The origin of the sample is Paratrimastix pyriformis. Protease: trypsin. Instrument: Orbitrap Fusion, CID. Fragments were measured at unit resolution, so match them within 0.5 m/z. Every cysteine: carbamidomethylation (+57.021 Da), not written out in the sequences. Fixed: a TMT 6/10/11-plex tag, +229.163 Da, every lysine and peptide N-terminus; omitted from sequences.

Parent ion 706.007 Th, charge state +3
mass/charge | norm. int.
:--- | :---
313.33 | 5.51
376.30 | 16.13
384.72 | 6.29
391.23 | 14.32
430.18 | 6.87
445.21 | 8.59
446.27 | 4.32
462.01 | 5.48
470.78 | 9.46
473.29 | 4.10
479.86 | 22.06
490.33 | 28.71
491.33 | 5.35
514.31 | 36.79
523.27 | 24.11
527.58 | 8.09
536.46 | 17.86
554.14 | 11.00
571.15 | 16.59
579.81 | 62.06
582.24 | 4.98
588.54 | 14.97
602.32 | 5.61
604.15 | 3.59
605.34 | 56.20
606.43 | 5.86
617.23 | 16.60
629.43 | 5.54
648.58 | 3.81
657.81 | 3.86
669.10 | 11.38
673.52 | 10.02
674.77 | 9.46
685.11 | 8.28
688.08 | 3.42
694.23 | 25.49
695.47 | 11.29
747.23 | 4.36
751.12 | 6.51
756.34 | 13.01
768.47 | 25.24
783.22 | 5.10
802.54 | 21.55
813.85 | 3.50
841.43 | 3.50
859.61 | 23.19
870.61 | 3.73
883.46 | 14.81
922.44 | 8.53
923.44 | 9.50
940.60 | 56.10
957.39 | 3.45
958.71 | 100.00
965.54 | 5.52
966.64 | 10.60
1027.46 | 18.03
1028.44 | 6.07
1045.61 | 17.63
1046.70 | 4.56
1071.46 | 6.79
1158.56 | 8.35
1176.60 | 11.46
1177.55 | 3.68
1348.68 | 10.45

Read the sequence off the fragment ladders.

The precursor ion at m/z 706.007 carries charge 3+, so its neutral mass is 2114.999 Da.

y-ion series, C-terminus onward, starting at 19.018 (water plus a proton):
y1 376.30: +357.28 = K(+229.16)
y2 490.33: +114.03 = N
y3 605.34: +115.01 = D
y4 768.47: +163.13 = Y
y5 883.46: +114.99 = D
y6 940.60: +57.14 = G
y7 1071.46: +130.86 = M
y8 1158.56: +87.10 = S
From the final y ion to the whole peptide (MH+): 957.45 = a gap that this step does not resolve

b ladder, read from the N-terminal end, beginning with a proton (1.007):
b2 473.29: +472.28 = a gap that could be D + Q, or E + N, or G + W, or R + S, after taking off the terminal +229.16
b3 602.32: +129.03 = E
b4 673.52: +71.20 = A
b5 802.54: +129.02 = E
b6 859.61: +57.07 = G
b7 958.71: +99.10 = V
b8 1045.61: +86.90 = S
b9 1176.60: +130.99 = M
b11 1348.68: +172.08 = a gap that could be A + T, or D + G

Reading, N- to C-terminus: [gap 472.28]EAEGVSMGDYDNK (unresolved stretches are given as masses).

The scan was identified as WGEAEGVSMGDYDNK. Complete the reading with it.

472.28: [TMT6plex]-WG, 472.264 by calculation
The peptide's calculated mass is 2114.998 Da.

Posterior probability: 0.99
Peak assignments: y1 at 376.30, y2 at 490.33, y3 at 605.34, y4 at 768.47, y4^2 at 384.72, y5 at 883.46, y6 at 940.60, y7 at 1071.46, y7^2 at 536.46, y8 at 1158.56, y8^2 at 579.81, y9^2 at 629.43, y10^2 at 657.81, b2 at 473.29, b3 at 602.32, b4 at 673.52, b5 at 802.54, b6 at 859.61, b7 at 958.71, b7^2 at 479.86, b8 at 1045.61, b8^2 at 523.27, b9 at 1176.60, b10^2 at 617.23, b11 at 1348.68, b11^2 at 674.77, b12^2 at 756.34, y6-H2O at 922.44, y6-NH3 at 923.44, b6-H2O at 841.43, b8-H2O^2 at 514.31, a2 at 445.21, y6^2 or b7-H2O^2 at 470.78, y2+i at 491.33, y3+i at 606.43, b8+i at 1046.70, b9+i at 1177.55